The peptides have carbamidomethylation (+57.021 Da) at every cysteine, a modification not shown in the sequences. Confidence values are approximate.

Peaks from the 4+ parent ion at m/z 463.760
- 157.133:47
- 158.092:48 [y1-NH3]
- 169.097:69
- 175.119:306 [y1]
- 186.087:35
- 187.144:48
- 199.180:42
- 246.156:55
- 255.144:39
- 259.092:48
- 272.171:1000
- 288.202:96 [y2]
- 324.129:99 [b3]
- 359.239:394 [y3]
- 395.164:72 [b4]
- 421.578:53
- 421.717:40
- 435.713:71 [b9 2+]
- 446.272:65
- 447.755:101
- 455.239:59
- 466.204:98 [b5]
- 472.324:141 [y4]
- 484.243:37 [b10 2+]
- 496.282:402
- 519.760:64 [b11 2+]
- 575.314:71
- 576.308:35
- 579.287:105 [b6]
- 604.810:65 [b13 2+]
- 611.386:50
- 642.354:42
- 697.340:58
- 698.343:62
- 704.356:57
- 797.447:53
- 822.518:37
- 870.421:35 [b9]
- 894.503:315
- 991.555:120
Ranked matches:
#1 ADHAALPGHPAIGATLALR, probability 99%
Elemental formula: C82H134N26O23
Calculated monoisotopic mass: 1851.0115 Da
Protein match: Thioesterase family protein (SPO0836, Q5LV66)
Location: 152-170
Protein's organism: Ruegeria pomeroyi
Observed mass: 1851.011 Da
Order not shown by the fragments: A1-H3, P7-H9, I12-G13, A14-T15

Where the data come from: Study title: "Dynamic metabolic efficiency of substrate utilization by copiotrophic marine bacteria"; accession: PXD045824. The study's record names Alteromonas macleodii and Ruegeria pomeroyi DSS-3. The sample: strain: DSS-3; material: cells; medium: acetate. Proteolytic enzyme: trypsin. Source instrument: Orbitrap Fusion.